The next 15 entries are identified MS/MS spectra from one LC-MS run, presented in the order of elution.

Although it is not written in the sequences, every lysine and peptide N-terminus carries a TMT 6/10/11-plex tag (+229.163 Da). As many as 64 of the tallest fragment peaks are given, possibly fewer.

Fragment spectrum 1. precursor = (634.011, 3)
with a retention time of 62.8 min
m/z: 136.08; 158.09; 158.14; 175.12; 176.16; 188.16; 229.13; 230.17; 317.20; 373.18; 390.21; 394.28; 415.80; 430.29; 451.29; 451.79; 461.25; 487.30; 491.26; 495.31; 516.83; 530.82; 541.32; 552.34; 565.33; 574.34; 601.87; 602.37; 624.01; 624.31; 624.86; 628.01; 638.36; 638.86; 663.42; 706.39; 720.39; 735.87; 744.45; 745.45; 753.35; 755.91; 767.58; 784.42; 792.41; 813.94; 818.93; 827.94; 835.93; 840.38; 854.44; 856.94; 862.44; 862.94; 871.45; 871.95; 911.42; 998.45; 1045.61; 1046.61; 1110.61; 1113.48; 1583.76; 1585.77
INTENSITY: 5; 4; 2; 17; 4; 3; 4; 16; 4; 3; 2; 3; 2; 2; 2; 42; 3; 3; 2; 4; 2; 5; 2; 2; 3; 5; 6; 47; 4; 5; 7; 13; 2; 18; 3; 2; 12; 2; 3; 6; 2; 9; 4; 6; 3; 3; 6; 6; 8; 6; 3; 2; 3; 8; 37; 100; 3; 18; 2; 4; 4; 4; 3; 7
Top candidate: SLKDSASEYAGSAR [very strong]
Matched intensity: 45%; Order taken from the database: none
Labelled peaks: 136.08: imm. Y, 158.09: y1-NH3, 175.12: y1, 229.13: y2-NH3, 230.17: tag ion, 317.20: b1, 373.18: y4-NH3, 390.21: y4, 394.28: b3 2+, 430.29: b2, 451.79: b4 2+, 461.25: y5, 495.31: b5 2+, 530.82: b6 2+, 565.33: b7-H2O 2+, 574.34: b7 2+, 624.31: y6, 628.01: prec-H2O 3+, 638.86: b8 2+, 720.39: b9 2+, 735.87: y12 2+, 753.35: y7, 755.91: b10 2+, 784.42: b11 2+, 792.41: y13 2+, 818.93: b12-H2O 2+, 827.94: b12 2+, 840.38: y8, 854.44: b13-H2O 2+, 911.42: y9, 998.45: y10, 1113.48: y11

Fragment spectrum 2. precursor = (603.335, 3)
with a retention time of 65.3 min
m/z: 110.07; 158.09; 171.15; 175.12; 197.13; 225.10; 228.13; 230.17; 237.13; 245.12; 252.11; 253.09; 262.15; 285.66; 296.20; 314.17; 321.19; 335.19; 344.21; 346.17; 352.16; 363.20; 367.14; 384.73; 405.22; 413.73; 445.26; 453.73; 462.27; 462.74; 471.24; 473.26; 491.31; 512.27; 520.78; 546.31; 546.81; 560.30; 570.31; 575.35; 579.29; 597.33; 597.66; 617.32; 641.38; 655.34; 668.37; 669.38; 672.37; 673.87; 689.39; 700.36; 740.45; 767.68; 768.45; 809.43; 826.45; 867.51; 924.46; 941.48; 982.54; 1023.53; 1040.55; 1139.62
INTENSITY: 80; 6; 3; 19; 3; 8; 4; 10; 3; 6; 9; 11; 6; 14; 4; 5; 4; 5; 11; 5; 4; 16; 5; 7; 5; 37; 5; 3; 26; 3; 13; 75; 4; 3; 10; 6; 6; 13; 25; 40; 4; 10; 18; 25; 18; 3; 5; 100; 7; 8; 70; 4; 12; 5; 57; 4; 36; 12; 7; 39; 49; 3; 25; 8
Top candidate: NEPVVVDHNLVTSR [very strong]
Matched intensity: 93%; Order taken from the database: none
Labelled peaks: 110.07: imm. H, 158.09: y1-NH3, 175.12: y1, 197.13: int(PV), 225.10: int(DH-CO), 228.13: int(NL), 230.17: tag ion, 245.12: y2-NH3, 252.11: int(HN), 253.09: int(DH), 262.15: y2, 296.20: int(PVV), 314.17: int(VVD), 344.21: b1, 346.17: y3-NH3, 352.16: int(VDH), 363.20: y3, 367.14: int(DHN), 405.22: y7-NH3 2+, 413.73: y7 2+, 445.26: a2, 462.27: y4, 462.74: y8-NH3 2+, 471.24: y8 2+, 473.26: b2, 512.27: y9-NH3 2+, 520.78: y9 2+, 560.30: b8 2+, 570.31: b3, 575.35: y5, 597.33: prec-H2O 3+, 597.66: prec-NH3 3+, 617.32: b9 2+, 641.38: a4, 668.37: y12 2+, 669.38: b4, 672.37: y6-NH3, 673.87: b10 2+, 689.39: y6, 740.45: a5, 768.45: b5, 809.43: y7-NH3, 826.45: y7, 867.51: b6, 924.46: y8-NH3, 941.48: y8, 982.54: b7, 1023.53: y9-NH3, 1040.55: y9, 1139.62: y10

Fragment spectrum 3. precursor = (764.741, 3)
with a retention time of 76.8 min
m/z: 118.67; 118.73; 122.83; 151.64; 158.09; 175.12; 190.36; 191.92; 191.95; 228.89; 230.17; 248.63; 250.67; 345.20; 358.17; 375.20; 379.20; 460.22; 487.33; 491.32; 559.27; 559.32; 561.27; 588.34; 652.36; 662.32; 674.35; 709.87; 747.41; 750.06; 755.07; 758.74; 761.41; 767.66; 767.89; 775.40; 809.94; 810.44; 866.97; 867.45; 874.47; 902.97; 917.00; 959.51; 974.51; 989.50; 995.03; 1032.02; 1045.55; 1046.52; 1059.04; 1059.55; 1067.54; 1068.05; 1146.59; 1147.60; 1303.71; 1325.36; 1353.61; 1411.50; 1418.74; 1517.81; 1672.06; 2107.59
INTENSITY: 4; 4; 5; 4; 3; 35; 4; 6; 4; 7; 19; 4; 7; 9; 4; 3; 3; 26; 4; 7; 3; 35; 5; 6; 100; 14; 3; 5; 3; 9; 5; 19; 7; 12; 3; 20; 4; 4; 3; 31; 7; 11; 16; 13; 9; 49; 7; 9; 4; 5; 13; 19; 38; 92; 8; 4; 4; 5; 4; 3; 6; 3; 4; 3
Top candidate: DDTTIVDGAGSKDAIAER [very strong]
Matched intensity: 63%; Order taken from the database: G10-K12
Labelled peaks: 158.09: y1-NH3, 175.12: y1, 230.17: tag ion, 345.20: b1, 358.17: y3-NH3, 375.20: y3, 460.22: b2, 559.32: y5, 561.27: b3, 588.34: y9 2+, 652.36: y11 2+, 662.32: b4, 674.35: y6, 709.87: y12 2+, 747.41: a5, 758.74: prec-H2O 3+, 775.40: b5, 809.94: b12 2+, 810.44: b12 2+ 13C, 867.45: b13 2+, 874.47: b6, 902.97: b14 2+, 917.00: y16 2+, 959.51: b15 2+, 974.51: y17 2+, 989.50: b7, 995.03: b16 2+, 1046.52: b8, 1059.55: b17 2+, 1303.71: y11, 1418.74: y12, 1517.81: y13

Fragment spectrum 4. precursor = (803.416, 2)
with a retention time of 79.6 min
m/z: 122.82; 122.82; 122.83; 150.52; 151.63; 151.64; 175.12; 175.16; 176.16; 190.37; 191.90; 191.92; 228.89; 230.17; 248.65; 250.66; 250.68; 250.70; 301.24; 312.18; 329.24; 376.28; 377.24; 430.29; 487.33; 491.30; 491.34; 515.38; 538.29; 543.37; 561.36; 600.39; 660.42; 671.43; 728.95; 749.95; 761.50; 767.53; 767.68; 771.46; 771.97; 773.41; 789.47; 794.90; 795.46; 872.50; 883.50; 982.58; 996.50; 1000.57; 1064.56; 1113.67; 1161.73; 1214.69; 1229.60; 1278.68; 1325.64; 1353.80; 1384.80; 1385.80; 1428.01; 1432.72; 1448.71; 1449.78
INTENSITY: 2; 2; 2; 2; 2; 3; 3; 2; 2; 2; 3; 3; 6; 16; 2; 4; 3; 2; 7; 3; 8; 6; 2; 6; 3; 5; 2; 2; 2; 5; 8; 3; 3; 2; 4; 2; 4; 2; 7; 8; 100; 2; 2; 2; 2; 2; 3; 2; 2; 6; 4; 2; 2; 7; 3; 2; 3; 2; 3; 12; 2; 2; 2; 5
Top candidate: FFSPNTEIEHR [strong]
Matched intensity: 9%; Order taken from the database: F2-E9
Labelled peaks: 175.12: y1, 230.17: tag ion, 312.18: y2, 377.24: b1, 794.90: prec-NH3 2+, 1229.60: y10

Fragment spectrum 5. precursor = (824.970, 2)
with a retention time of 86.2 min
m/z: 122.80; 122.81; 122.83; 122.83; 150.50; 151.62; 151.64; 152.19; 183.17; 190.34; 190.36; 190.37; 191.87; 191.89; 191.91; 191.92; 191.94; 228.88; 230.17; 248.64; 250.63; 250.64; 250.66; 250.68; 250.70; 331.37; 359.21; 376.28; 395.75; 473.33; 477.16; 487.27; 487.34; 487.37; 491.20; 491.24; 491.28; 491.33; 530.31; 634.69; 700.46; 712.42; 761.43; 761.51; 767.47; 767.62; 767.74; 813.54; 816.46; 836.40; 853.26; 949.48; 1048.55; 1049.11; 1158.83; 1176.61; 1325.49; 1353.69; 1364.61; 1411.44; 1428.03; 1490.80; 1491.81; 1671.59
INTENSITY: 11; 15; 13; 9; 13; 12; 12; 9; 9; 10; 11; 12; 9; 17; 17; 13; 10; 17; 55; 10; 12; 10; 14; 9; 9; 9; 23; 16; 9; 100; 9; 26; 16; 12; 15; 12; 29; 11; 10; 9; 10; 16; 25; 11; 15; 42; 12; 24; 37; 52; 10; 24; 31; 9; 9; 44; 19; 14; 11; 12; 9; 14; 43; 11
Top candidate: EQAYDLVQPK [very strong]
Matched intensity: 40%; Order taken from the database: A3-D5
Labelled peaks: 230.17: tag ion, 359.21: b1, 376.28: y1, 473.33: y2, 487.27: b2, 530.31: a3, 700.46: y4, 813.54: y5, 816.46: prec-NH3 2+, 836.40: b5, 949.48: b6, 1048.55: b7, 1176.61: b8

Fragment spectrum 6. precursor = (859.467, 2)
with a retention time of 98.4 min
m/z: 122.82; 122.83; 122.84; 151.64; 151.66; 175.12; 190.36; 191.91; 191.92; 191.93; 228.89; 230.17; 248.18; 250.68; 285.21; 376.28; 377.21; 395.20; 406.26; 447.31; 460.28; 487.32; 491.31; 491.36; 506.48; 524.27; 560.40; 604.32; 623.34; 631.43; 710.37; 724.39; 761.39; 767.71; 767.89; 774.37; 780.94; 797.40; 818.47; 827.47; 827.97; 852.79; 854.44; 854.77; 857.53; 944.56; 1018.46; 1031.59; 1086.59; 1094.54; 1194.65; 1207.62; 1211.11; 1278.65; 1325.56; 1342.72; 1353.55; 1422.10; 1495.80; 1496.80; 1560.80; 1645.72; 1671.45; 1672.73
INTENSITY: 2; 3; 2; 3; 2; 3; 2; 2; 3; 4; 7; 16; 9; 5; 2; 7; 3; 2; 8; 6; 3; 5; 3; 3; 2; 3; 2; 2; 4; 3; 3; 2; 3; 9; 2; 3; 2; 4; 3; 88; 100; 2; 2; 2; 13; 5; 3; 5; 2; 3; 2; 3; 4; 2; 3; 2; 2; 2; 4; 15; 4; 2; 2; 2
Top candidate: M[Oxidation]FYSSPEALAK [strong]
Matched intensity: 65%; Order taken from the database: P6-E7
Labelled peaks: 230.17: tag ion, 376.28: y1, 377.21: b1, 447.31: y2, 460.28: b2-CH4SO, 524.27: b2, 560.40: y3, 623.34: b3-CH4SO, 631.43: y4, 710.37: b4-CH4SO, 774.37: b4, 797.40: b5-CH4SO, 827.47: prec-CH4SO 2+, 827.97: prec-CH4SO 2+ 13C, 857.53: y6, 944.56: y7, 1031.59: y8, 1094.54: b8-CH4SO, 1194.65: y9, 1207.62: b9-CH4SO, 1278.65: b10-CH4SO

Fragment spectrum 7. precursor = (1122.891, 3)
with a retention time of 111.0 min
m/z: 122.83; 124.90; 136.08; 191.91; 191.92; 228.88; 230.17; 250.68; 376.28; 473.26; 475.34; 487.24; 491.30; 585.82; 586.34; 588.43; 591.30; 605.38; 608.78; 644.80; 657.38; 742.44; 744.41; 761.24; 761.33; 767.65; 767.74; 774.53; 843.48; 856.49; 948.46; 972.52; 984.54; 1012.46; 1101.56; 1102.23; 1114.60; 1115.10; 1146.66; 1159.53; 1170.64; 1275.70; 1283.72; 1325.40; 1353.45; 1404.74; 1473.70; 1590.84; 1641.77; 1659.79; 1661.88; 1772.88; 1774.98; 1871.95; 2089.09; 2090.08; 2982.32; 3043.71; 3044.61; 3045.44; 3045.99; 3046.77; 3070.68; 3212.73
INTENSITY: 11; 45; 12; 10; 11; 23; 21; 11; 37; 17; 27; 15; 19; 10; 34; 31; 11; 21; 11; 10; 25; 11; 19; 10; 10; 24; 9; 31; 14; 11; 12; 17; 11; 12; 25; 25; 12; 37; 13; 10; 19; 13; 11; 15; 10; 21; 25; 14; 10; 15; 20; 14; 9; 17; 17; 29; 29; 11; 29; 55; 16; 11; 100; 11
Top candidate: M[Oxidation]YDGATQFGAEYAYGNVISVQNHGATK [strong]
Matched intensity: 19%; Order taken from the database: M1-Q7, G9-V17, S19-V20, G24-T26
Labelled peaks: 136.08: imm. Y, 230.17: tag ion, 376.28: y1, 585.82: y9 2+, 591.30: b3-CH4SO, 605.38: y4, 742.44: y5, 856.49: y6, 948.46: b7-CH4SO, 984.54: y7, 1012.46: b7, 1101.56: prec-CH4SO 3+, 1159.53: b8, 1170.64: y9, 1283.72: y10

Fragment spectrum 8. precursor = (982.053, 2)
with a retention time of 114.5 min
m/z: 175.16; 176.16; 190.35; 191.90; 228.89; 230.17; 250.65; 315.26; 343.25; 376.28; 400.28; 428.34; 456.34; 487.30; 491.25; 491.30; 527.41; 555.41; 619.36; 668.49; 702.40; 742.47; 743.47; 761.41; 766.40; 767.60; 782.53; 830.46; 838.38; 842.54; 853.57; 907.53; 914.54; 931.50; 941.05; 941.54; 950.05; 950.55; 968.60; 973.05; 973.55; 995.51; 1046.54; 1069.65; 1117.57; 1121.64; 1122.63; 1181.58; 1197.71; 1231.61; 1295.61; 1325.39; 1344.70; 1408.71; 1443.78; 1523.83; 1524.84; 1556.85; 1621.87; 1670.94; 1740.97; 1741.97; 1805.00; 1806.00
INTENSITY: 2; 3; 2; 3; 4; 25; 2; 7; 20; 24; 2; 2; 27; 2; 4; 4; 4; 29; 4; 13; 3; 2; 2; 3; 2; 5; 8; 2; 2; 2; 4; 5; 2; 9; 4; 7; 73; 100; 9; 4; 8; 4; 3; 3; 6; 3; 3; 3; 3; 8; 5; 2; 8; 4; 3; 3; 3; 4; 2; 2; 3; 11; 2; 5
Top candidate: LLVLNADTGAM[Oxidation]QDK [very strong]
Matched intensity: 83%; Order taken from the database: G9-A10
Labelled peaks: 230.17: tag ion, 315.26: a1, 343.25: b1, 376.28: y1, 428.34: a2, 456.34: b2, 491.30: y2, 527.41: a3, 555.41: b3, 619.36: y3, 668.49: b4, 702.40: y4-CH4SO, 766.40: y4, 782.53: b5, 830.46: y6-CH4SO, 853.57: b6, 931.50: y7-CH4SO, 950.05: prec-CH4SO 2+, 950.55: prec-CH4SO 2+ 13C, 968.60: b7, 973.05: prec-H2O 2+, 973.55: prec-NH3 2+, 995.51: y7, 1046.54: y8-CH4SO, 1069.65: b8, 1117.57: y9-CH4SO, 1181.58: y9, 1197.71: b10, 1231.61: y10-CH4SO, 1295.61: y10, 1344.70: y11-CH4SO, 1408.71: y11, 1443.78: y12-CH4SO, 1523.83: b13-CH4SO, 1524.84: b13-CH4SO 13C, 1556.85: y13-CH4SO

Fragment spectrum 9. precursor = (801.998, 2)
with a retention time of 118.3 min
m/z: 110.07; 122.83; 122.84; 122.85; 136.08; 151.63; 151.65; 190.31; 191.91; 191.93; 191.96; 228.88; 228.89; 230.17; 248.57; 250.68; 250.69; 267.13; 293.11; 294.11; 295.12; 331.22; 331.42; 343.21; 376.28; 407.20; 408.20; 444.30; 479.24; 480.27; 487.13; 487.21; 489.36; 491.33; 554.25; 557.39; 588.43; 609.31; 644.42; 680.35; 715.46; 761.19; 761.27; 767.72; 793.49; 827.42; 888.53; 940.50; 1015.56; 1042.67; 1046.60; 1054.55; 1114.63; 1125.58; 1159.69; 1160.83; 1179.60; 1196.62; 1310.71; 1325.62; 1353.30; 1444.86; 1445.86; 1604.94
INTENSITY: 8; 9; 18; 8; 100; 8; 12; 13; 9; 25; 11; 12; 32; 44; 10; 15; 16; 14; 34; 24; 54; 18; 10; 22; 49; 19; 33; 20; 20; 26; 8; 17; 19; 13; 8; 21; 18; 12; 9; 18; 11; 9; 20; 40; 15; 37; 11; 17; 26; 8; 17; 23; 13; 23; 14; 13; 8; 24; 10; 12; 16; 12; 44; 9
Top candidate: TILSAANDVIK [very strong]
Matched intensity: 24%; Order taken from the database: A6-D8
Labelled peaks: 230.17: tag ion, 331.22: b1, 376.28: y1, 444.30: b2, 489.36: y2, 557.39: b3, 588.43: y3, 644.42: b4, 715.46: b5, 793.49: prec-NH3 2+, 888.53: y6, 1015.56: b8, 1046.60: y8, 1114.63: b9, 1159.69: y9

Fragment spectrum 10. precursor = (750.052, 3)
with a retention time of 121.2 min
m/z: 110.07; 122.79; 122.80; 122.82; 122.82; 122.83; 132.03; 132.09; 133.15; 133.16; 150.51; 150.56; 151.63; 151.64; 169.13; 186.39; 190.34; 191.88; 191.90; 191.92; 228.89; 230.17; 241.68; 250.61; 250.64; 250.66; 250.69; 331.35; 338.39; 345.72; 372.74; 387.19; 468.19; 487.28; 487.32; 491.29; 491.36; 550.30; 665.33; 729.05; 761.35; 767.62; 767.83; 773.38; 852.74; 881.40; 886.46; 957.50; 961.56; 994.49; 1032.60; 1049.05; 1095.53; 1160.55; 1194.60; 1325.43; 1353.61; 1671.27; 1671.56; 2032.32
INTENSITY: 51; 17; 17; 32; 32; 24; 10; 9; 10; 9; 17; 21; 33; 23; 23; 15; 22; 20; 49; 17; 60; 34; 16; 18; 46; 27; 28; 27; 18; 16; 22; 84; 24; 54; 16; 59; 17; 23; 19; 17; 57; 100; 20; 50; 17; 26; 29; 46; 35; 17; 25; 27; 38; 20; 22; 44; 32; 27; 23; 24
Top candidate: HYNEIAPVTLTDDDFLR [very strong]
Matched intensity: 25%; Order taken from the database: H1-E4, T11-D12, D14-R17
Labelled peaks: 110.07: imm. H, 230.17: tag ion, 387.19: b4 2+, 550.30: y4, 665.33: y5, 773.38: b4, 881.40: y7, 886.46: b5, 957.50: b6, 994.49: y8, 1095.53: y9, 1194.60: y10

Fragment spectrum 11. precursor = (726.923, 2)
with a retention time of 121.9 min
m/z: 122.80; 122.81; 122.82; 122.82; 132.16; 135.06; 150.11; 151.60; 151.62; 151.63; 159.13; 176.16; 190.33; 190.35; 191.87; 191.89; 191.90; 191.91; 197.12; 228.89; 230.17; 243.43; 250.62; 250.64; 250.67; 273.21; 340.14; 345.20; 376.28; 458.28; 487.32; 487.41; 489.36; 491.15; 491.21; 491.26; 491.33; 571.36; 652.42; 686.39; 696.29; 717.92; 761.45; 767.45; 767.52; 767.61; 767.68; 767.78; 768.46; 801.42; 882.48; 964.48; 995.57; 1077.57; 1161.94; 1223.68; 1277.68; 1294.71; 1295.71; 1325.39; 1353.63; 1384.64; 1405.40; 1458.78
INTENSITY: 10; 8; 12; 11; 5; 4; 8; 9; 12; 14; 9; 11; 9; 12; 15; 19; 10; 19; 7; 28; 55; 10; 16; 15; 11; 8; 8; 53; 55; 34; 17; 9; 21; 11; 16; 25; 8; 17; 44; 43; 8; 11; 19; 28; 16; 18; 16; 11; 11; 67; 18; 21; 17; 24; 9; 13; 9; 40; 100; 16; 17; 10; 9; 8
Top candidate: DLIDDYIK [very strong]
Matched intensity: 42%; Order taken from the database: none
Labelled peaks: 230.17: tag ion, 345.20: b1, 376.28: y1, 458.28: b2, 489.36: y2, 571.36: b3, 652.42: y3, 686.39: b4, 717.92: prec-H2O 2+, 767.45: y4, 801.42: b5, 882.48: y5, 964.48: b6, 995.57: y6, 1077.57: b7

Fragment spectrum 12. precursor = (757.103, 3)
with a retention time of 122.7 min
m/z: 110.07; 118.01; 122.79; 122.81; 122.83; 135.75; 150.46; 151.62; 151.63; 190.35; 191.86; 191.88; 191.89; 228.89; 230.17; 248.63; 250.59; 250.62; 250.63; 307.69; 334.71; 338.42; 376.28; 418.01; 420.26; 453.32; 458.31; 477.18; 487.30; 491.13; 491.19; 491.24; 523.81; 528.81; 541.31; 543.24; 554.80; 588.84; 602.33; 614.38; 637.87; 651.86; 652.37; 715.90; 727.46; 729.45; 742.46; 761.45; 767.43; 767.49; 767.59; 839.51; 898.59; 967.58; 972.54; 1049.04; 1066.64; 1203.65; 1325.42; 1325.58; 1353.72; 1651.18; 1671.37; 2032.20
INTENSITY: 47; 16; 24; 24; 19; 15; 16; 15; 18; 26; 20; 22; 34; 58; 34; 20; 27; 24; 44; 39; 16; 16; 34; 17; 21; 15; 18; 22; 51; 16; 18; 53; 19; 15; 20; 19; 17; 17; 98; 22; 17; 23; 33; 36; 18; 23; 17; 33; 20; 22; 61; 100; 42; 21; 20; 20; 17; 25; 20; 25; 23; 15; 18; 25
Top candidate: RLDIPSYEVQPGQVIGLR [strong]
Matched intensity: 30%; Order taken from the database: R1-D3, I4-E8, G12-V14, I15-R18
Labelled peaks: 230.17: tag ion, 307.69: b3 2+, 420.26: y8 2+, 458.31: y4, 528.81: b7-H2O 2+, 602.33: b8 2+, 614.38: b3, 651.86: b9 2+, 652.37: b9 2+ 13C, 715.90: b10 2+, 742.46: y7, 839.51: y8, 967.58: y9, 1066.64: y10, 1203.65: b8

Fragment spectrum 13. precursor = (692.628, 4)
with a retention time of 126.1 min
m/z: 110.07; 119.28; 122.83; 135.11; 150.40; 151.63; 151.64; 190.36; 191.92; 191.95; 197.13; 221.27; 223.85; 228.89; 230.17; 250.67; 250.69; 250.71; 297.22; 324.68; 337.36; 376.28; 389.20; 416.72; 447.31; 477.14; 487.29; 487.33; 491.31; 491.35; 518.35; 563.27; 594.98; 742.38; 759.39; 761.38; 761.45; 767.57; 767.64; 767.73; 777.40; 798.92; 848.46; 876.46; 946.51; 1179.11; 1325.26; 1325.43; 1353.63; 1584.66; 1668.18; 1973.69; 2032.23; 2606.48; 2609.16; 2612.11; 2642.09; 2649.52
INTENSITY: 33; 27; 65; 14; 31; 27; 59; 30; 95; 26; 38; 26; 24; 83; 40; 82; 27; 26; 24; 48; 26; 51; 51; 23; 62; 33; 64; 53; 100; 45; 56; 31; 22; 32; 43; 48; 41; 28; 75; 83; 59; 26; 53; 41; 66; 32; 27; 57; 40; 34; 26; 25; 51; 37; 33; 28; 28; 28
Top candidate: AM[Oxidation]DITVPVVIHLDHGNYEAAK [strong]
Matched intensity: 24%; Order taken from the database: A1-D3, I4-T5, P7-V8, H11-E18
Labelled peaks: 110.07: imm. H, 230.17: tag ion, 376.28: y1, 447.31: y2, 518.35: y3, 563.27: b3, 742.38: y11 2+, 759.39: b5-H2O, 777.40: b5, 798.92: y12 2+, 848.46: y13 2+, 876.46: b6, 946.51: y15 2+

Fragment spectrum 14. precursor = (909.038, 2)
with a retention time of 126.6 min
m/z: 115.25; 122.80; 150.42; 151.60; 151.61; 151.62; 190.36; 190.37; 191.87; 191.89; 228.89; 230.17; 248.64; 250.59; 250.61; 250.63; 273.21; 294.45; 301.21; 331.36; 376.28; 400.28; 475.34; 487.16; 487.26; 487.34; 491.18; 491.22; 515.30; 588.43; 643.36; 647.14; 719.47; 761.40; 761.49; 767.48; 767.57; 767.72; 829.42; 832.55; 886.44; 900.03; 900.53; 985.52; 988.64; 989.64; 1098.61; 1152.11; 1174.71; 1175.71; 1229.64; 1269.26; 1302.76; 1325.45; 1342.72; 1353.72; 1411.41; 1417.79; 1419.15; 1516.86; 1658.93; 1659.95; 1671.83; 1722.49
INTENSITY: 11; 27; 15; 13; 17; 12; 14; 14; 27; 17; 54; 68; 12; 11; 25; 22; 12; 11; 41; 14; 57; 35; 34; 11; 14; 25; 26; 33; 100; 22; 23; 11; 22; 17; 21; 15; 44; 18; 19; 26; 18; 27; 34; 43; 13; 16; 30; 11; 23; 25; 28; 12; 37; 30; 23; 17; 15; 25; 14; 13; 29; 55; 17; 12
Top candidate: AVDQGEGVLMIVK [very strong]
Matched intensity: 52%; Order taken from the database: G5-E6
Labelled peaks: 230.17: tag ion, 273.21: a1, 301.21: b1, 376.28: y1, 400.28: b2, 475.34: y2, 515.30: b3, 588.43: y3, 643.36: b4, 719.47: y4, 829.42: b6, 832.55: y5, 886.44: b7, 900.03: prec-H2O 2+, 900.53: prec-NH3 2+, 985.52: b8, 988.64: y7, 989.64: y7 13C, 1098.61: b9, 1174.71: y9, 1175.71: y9 13C, 1229.64: b10, 1302.76: y10, 1342.72: b11, 1417.79: y11, 1516.86: y12

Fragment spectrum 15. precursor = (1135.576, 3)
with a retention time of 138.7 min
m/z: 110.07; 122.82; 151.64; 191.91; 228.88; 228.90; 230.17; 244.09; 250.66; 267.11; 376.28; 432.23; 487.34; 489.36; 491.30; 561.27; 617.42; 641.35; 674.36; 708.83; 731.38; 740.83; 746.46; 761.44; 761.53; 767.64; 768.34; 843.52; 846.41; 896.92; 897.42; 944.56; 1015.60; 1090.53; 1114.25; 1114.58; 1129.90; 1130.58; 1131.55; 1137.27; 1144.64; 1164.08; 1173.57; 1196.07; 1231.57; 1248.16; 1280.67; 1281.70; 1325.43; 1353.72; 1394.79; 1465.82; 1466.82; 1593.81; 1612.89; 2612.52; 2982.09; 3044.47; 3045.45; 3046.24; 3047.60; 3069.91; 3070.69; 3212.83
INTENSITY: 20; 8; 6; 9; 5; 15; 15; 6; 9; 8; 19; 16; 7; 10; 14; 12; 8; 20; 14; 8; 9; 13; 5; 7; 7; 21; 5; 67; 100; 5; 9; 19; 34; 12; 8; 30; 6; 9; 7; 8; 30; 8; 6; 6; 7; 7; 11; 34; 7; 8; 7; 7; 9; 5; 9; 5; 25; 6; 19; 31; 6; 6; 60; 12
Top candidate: SDELGDPFM[Oxidation]NEAQIFALHEATPEQLK [very strong]
Matched intensity: 57%; Order taken from the database: S1-D2, P7-F8, M9-I14
Labelled peaks: 110.07: imm. H, 230.17: tag ion, 244.09: int(NE), 267.11: int(HE), 376.28: y1, 432.23: b2, 489.36: y2, 561.27: b3, 617.42: y3, 641.35: y9 2+, 674.36: b4, 731.38: b5, 746.46: y4, 843.52: y5, 846.41: b6, 944.56: y6, 1015.60: y7, 1090.53: b8, 1114.25: prec-CH4SO 3+, 1114.58: prec-CH4SO 3+ 13C, 1129.90: prec-NH3 3+, 1144.64: y8, 1173.57: b9-CH4SO, 1281.70: y9, 1394.79: y10, 1465.82: y11, 1466.82: y11 13C, 1612.89: y12

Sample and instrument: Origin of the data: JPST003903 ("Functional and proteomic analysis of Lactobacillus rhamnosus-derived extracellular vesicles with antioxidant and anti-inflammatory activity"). Organism(s): Lacticaseibacillus rhamnosus. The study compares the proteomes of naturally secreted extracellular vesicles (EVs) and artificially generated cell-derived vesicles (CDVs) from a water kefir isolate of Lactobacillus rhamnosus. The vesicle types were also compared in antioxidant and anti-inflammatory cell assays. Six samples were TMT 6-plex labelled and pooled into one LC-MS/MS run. The sample: strain: BS-Pro-8 (KCTC 15876BP); material: bacterial vesicles (extracellular vesicles and cell-derived vesicles, pooled); method: TMT 6-plex, nano-LC C18, Orbitrap Exploris 480; tmt channels: extracellular vesicles and cell-derived vesicles. The protease used was trypsin. Spectra were acquired by HCD fragmentation.